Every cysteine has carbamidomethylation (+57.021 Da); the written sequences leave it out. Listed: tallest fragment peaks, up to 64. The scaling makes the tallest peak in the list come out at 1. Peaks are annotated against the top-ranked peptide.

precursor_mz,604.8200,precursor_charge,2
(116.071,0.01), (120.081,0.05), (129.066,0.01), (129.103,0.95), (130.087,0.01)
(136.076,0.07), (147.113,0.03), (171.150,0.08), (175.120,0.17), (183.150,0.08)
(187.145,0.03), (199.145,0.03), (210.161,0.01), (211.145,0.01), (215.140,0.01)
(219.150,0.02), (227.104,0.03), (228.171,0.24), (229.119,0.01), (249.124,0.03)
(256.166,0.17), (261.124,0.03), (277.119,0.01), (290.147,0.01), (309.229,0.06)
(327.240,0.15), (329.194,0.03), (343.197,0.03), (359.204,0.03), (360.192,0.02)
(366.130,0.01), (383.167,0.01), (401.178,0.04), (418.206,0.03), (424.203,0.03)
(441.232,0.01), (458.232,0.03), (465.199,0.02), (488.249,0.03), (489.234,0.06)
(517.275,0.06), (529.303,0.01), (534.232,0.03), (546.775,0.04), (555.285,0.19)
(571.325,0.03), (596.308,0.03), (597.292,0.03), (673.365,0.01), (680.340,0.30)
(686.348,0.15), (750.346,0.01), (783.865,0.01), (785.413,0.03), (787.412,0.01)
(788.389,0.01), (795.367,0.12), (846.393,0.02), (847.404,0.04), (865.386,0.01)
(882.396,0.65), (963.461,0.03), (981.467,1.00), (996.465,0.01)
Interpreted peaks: 175.12 [y1 +R], 290.15 [y2 +D], 418.21 [y3 +Q], 517.28 [y4 +V], 680.34 [y5 +Y], 795.37 [y6 +D], 882.40 [y7 +S], 981.47 [y8 +V], 555.29 [y9^2+ +K], 228.17 [b2 +VK], 327.24 [b3 +V], 529.30 [b5 +SD], 401.18 [y3-NH3], 963.46 [y8-H2O], 546.78 [y9-NH3^2+], 210.16 [b2-H2O], 211.15 [b2-NH3], 309.23 [b3-H2O], 596.31 [precursor-NH3^2+], 366.13 [internal SDY], 465.20 [internal VSDY], 136.08 [immonium Y]
ID: VKVSDYVQDR (firm)
Modifications: none
Chemical formula: C52H85N15O18
Calculated mass: 1207.6197 Da
Mass error: +4.8 ppm
Explained intensity: 59%
Cleavages seen: 9 of 9
Measured neutral mass: 1207.625 Da
Residues the ladder does not order: none

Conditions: Organism: Homo sapiens. Digestion: trypsin. Method used for fragmentation: HCD.